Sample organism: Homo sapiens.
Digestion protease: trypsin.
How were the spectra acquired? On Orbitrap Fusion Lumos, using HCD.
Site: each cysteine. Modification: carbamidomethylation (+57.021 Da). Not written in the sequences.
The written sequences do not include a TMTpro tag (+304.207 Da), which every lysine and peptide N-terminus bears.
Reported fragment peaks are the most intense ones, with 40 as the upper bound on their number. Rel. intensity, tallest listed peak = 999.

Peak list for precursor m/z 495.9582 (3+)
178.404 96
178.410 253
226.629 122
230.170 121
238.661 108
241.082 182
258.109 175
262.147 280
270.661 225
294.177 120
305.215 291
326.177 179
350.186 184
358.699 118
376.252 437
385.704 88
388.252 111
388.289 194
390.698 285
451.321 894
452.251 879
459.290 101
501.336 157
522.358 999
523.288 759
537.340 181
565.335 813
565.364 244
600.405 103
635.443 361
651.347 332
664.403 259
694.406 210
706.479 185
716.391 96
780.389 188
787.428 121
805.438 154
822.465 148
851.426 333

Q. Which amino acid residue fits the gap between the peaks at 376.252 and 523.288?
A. It works out to 147.036, which fits methionine (M) with oxidation (residue mass 147.035).

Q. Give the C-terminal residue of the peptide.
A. Lysine (K)

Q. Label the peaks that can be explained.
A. y1 = 451.32, y2 = 522.36, y3 = 635.44, y4 = 706.48, b1 = 376.25, b2 = 523.29, b3 = 651.35, b4 = 780.39, b5 = 851.43, b2-64 = 459.29, b4-64 = 716.39, b5-64 = 787.43, QE internal = 258.11, cleaved tag = 305.22

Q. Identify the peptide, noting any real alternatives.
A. AM(ox)QEALAK, 0.99

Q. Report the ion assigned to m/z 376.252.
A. The peak at m/z 376.252 comes from b1, that is, the first residue (A), charge 1+.

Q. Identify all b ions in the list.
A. b1, b2, b3, b4 and b5.